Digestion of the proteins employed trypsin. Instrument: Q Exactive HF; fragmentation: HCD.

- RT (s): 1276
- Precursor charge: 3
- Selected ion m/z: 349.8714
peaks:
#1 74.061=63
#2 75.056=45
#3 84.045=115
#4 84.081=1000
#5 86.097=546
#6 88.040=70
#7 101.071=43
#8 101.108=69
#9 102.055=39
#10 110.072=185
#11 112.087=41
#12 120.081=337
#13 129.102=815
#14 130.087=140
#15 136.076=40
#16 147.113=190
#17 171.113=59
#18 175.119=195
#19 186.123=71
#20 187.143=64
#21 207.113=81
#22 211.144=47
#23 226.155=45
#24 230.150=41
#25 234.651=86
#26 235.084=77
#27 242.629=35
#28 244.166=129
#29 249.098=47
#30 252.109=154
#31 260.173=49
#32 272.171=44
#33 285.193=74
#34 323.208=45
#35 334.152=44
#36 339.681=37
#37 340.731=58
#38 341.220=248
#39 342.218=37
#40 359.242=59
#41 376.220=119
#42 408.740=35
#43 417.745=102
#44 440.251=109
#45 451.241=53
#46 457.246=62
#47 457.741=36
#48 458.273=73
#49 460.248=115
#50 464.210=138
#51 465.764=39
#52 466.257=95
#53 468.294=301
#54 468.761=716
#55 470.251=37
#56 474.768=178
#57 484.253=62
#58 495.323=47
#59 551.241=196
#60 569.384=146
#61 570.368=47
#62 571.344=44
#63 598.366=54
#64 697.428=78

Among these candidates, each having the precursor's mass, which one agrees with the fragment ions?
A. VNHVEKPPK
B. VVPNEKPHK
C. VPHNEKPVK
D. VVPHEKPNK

Candidate A: VNHVEKPPK. b and y ions matched in the spectrum: 10 for A, 4 for B, 4 for C and 4 for D.

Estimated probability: 0.99
Fragment ions:
  147.11 y1
  74.06 y1++
  244.17 y2
  341.22 y3
  171.11 y3++
  598.37 y5
  697.43 y6
  417.75 y7++
  474.77 y8++
  451.24 b8++
  129.10 y1-H2O
  130.09 y1-NH3
  226.16 y2-H2O
  323.21 y3-H2O
  408.74 y7-H2O++
  465.76 y8-H2O++
  466.26 y8-NH3++
  334.15 b3-NH3
  186.12 a2
  84.05 imm(E-H2O)
  84.08 imm(K-NH3)
  101.11 imm(K)
  102.06 imm(E)
  110.07 imm(H)